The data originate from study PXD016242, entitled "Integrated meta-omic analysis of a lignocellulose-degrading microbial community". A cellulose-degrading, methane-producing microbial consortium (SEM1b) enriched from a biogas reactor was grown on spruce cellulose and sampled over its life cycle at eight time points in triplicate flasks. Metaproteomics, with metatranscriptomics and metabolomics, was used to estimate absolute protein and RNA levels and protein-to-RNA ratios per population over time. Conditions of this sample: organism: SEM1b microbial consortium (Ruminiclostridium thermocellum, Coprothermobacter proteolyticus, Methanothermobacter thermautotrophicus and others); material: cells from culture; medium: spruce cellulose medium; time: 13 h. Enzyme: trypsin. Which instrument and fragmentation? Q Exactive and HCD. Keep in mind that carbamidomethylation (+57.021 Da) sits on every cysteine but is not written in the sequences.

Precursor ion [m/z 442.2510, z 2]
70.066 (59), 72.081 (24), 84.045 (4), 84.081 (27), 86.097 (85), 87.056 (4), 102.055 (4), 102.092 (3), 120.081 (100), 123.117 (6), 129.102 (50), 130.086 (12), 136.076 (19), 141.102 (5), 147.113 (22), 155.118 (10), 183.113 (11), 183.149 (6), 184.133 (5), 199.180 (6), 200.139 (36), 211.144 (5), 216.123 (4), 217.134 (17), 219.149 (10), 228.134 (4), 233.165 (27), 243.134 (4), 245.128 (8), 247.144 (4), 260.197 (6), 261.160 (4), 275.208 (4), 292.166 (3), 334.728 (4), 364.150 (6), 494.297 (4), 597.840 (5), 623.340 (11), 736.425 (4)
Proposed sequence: FLEYAIK (98%)
Chemical formula: C44H66N8O11 | Calculated monoisotopic mass: 882.4851 Da | Precursor error: +2.6 ppm | Share of listed intensity explained: 62% | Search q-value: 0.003 | Protein: Uncharacterized protein (Cthe_1521, A3DFM0) | Position in protein: 40-46 | Precursor neutral mass: 882.487 Da | Residues the ladder does not order: Y4-A5
Fragment annotation:
y1	147.113
y2	260.197
y4	494.297
y5	623.340
y6	736.425
b2	261.160
y1-H2O	129.102
y1-NH3	130.086
a2	233.165
internal LE	243.134
internal EYA	364.150
immonium E-H2O	84.045
immonium K-NH3	84.081
immonium L/I	86.097
immonium E	102.055
immonium F	120.081
immonium Y	136.076